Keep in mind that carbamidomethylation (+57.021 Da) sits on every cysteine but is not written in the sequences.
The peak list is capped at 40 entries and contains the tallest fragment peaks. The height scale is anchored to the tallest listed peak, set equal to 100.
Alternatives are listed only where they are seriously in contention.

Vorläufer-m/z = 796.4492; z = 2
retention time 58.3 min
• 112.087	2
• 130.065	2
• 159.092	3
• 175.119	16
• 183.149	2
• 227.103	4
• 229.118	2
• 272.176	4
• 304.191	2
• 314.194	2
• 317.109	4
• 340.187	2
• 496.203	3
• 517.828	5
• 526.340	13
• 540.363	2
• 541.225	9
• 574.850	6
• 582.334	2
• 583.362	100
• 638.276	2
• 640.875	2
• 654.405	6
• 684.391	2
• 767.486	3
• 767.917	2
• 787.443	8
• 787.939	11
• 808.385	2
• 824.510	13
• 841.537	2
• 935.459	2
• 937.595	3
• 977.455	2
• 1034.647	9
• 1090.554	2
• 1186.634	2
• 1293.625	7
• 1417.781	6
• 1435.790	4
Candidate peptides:
1) [-17.0265]-QISDNPLGLNLLRR, 0.99
Modifications: cyclisation to pyroglutamate on the N-terminus; Monoisotopic mass: 1590.8842 Da; Mass error: -0.2 ppm; Bonds covered: 8 of 13; Organism: Synechocystis sp.; Residues whose order the peaks leave open: Q1-I2, L9-R13
Identified fragments: immonium R-NH3 (112.09), y1 (175.12), y2-NH3 (314.19), int. SDN (317.11), y9-NH3++ (517.83), y9++ (526.34), y4-NH3 (540.36), b5 (541.23), y10-NH3++ (574.85), y10++ (583.36), b6 (638.28), y11++ (640.88), y5-NH3 (654.41), y12++ (684.39), y6-NH3 (767.49), p-H2O++ (787.44), p-NH3++ (787.94), b8 (808.39), y7-NH3 (824.51), y7 (841.54), y8-NH3 (937.60), y9-NH3 (1034.65), b13 (1417.78)

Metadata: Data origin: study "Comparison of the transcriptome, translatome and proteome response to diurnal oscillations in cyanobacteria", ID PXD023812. Material from Synechocystis sp. PCC 6803 substr. GT-I was analysed. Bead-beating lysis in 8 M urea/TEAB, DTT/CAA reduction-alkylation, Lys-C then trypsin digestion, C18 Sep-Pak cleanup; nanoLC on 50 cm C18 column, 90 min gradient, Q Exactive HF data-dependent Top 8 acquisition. Conditions of this sample: strain: PCC 6803 substrain GT-I; material: cells; medium: BG-11; setting: turbidostat photobioreactor, artificial day-night light regime, 7% CO2. The digestion used trypsin. These are HCD spectra acquired on Q Exactive HF.